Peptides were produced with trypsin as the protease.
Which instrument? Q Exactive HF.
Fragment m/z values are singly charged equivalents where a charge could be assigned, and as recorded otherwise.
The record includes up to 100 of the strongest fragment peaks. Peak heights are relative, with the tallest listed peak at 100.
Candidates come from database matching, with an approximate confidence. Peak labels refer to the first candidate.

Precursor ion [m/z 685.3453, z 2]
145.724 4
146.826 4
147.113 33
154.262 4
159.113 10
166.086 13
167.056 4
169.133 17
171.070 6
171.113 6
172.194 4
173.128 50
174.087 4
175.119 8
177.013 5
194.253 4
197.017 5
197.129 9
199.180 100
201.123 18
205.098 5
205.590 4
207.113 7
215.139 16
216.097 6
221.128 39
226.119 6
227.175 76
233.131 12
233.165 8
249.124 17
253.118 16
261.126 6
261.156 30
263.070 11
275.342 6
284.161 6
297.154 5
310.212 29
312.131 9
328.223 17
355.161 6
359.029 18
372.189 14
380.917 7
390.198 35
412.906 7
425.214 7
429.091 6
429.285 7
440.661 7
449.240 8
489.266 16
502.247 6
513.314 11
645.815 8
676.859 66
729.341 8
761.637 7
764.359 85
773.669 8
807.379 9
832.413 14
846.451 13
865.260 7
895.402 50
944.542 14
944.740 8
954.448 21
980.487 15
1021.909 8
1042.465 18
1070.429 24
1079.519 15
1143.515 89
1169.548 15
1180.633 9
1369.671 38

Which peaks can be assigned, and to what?
147.113 (y(1)) | 171.113 (int. AV) | 197.129 (int. LT-H2O) | 199.180 (a(2)) | 215.139 (int. LT) | 221.128 (int. TF-CO) | 227.175 (b(2)) | 249.124 (int. TF) | 261.156 (y(2)) | 310.212 (b(3)-H2O) | 328.223 (b(3)) | 372.189 (y(3)-H2O) | 390.198 (y(3)) | 489.266 (y(4)) | 764.359 (y(7)) | 895.402 (y(8)) | 980.487 (b(9)) | 1042.465 (y(9)) | 1079.519 (y(10)-CH4SO) | 1143.515 (y(10))

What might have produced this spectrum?
LLTFMGM[Oxidation]AVENK, probability 0.99

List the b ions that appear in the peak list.
b2, b3 and b9.